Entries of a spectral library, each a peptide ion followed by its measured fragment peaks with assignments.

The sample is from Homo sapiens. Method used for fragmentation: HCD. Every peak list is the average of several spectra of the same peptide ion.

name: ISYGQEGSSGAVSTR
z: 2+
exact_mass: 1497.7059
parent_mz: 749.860
mz_array: [821.4116, 950.4539, 136.0756, 1135.5338, 133.0427, 677.3584, 363.1989, 175.1189, 764.3903, 590.3263, 717.8488, 201.1230, 223.1077, 1078.5128, 349.1508, 462.2674, 173.1284, 186.0871, 1298.5962, 251.1028, 346.1755, 178.0645, 178.2488, 1118.5110, 101.0708, 932.4428, 530.7553, 1385.6293, 315.1302, 238.1187, 1061.4883, 221.0921, 258.1085, 179.0482, 533.3050, 112.0869, 436.1836, 276.1670, 298.1037, 565.2252, 649.8028, 129.1023, 157.0972, 325.1512, 308.1242, 130.0862, 478.1934, 559.7596, 693.2792, 185.0922, 169.0607, 321.0688, 803.4017, 335.1502, 641.2919, 110.0713, 438.2353, 175.1082, 421.2087, 183.1129, 158.0925, 116.0168, 115.0867, 129.0658]
intensity_array: [100.0, 72.9, 66.7, 53.0, 33.3, 28.3, 27.6, 24.3, 22.7, 22.2, 22.0, 19.3, 17.0, 16.8, 13.6, 12.5, 12.3, 11.9, 11.3, 11.2, 10.7, 10.3, 9.9, 9.7, 9.5, 9.1, 8.9, 8.9, 7.2, 7.0, 6.2, 6.0, 5.8, 5.7, 5.4, 5.3, 5.2, 5.1, 5.0, 4.6, 4.6, 4.5, 4.5, 4.3, 4.3, 4.2, 4.0, 4.0, 3.7, 3.7, 3.6, 3.6, 3.3, 3.3, 3.2, 3.1, 2.9, 2.9, 2.6, 2.5, 2.3, 2.3, 2.2, 2.1]
annotation: ["y9", "y10", "imm Y", "y12", null, "y7", "y3", "y1", "y8", "y6", null, "b2", "SY-28 internal", "y11", "YGQ internal", "y4", "a2", "GQ internal", "y13", "SY internal", "b3-18", null, null, "b12-18", "imm Q", "y10-18", "y11-18^2+", "y14", "GQE internal", null, "y11-17", "YG internal", "QE internal", null, "y5", "imm R-17", "SYGQ internal", "y2", null, null, "y13^2+", null, null, null, "SYG internal", null, "YGQE internal", "y12-17^2+", null, null, null, null, "y9-18", null, "y13-17^2+", null, null, null, "b4", "b2-18", "y1-17", null, null, "GA internal"]
Reliability: 0.99

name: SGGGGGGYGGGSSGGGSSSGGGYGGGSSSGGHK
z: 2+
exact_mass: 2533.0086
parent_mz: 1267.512
mz_array: [830.3756, 1164.4983, 1107.4772, 1596.6630, 412.1585, 1338.5653, 773.3529, 1941.7819, 575.2215, 485.2479, 1251.5355, 1683.6938, 1050.4590, 572.2803, 993.4378, 398.2151, 632.2432, 565.2363, 266.1612, 716.3337, 1539.6426, 1827.7432, 1482.6223, 689.2657, 284.1716, 530.1979, 355.1368, 1425.5964, 1884.7759, 341.1931, 659.3086, 1081.4459, 473.1802, 746.2830, 394.1476, 1258.5077, 833.3189, 136.0753, 488.1887, 593.2323, 547.2227, 548.2130, 920.3464, 971.3981, 684.2719, 557.2110, 367.1363, 662.2547, 424.1577, 491.1882, 385.1467, 518.2006, 364.1633, 1771.7208, 421.1832, 702.2777, 434.1674, 310.1143, 545.2117, 478.2054]
intensity_array: [100.0, 66.3, 46.7, 46.5, 46.3, 43.3, 41.8, 40.7, 40.0, 39.4, 39.2, 38.2, 37.1, 36.0, 33.5, 31.0, 26.9, 22.4, 21.3, 21.2, 15.5, 14.5, 14.4, 14.3, 13.6, 12.9, 12.8, 12.0, 11.5, 11.4, 11.3, 11.3, 11.1, 10.6, 9.6, 9.1, 8.9, 8.5, 7.9, 7.7, 7.3, 6.7, 6.3, 6.3, 5.9, 5.7, 5.7, 5.6, 5.5, 5.4, 5.2, 5.1, 5.0, 4.9, 4.9, 4.4, 4.4, 4.2, 4.2, 4.0]
annotation: ["y10", "y14", "y13", "y20", "b7-18", "y16", "y9", "y25", "b8-18", "y5", "y15", "y21", "y12", "y6", "y11", "y4", "b9-18", "a8", "y2-18", "y8", "y19", "y23", "y18", "b10-18", "y2", null, "b6-18", "y17", "y24", "y3", "y7", "y27^2+", null, "b11-18", null, "precursor-18^2+", "b12-18", "imm Y", null, "b8", null, null, "b13-18", "y25^2+", null, null, null, null, null, null, null, null, null, null, null, null, null, null, null, null]
Reliability: 0.99

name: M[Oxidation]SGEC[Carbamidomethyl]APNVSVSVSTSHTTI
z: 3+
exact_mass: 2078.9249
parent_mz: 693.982
mz_array: [652.2049, 212.1024, 159.1124, 863.2946, 634.1935, 932.4728, 746.3662, 187.1070, 380.1928, 120.0807, 136.0752, 363.1656, 235.0745, 175.1183, 129.1012, 256.1285, 311.1709, 728.3571, 588.2067, 225.0977, 514.2268, 471.2572, 914.4542, 239.1134, 1031.3804, 413.1767, 421.1378, 453.2458, 132.1011, 326.1434, 845.4350, 167.0811, 398.2040, 700.3238, 199.1803, 581.1727, 516.2013, 481.6887, 184.1069, 581.2673, 169.0969, 266.1482, 274.1395, 558.2895, 256.0924, 962.3651, 641.3216, 615.2732, 215.1392, 185.0919, 141.1007, 229.1160, 157.0594]
intensity_array: [100.0, 89.8, 77.7, 63.5, 53.6, 52.0, 50.5, 42.8, 42.7, 37.8, 36.5, 36.2, 33.8, 31.4, 30.6, 30.3, 28.7, 28.6, 28.2, 26.6, 26.4, 25.9, 25.1, 24.9, 24.2, 22.7, 22.4, 21.6, 21.6, 21.0, 19.6, 17.4, 16.7, 16.7, 16.6, 16.3, 15.8, 15.0, 14.4, 13.8, 13.4, 12.7, 12.1, 12.0, 11.8, 10.5, 10.2, 8.6, 8.3, 8.2, 7.4, 7.4, 6.5]
annotation: ["b6", "PN internal", "VS-28 internal", "b8", "b6-18", "y9", "y7", "VS internal", null, null, null, null, "b2", null, null, "SVS-18 internal", "PNV internal", "y7-18", "b6-64", "SH internal", null, "y4", "y9-18", "HT internal", "b10-18", "STSH internal", "b4", "y4-18", "y1", "TSH internal", "y8", null, "PNVS internal", null, null, "b5", null, null, "PN-28 internal", null, "AP internal", null, "SVS internal", "y5", null, "b9", "y6-18", null, "y2-18", null, "AP-28 internal", null, null]
Reliability: 0.99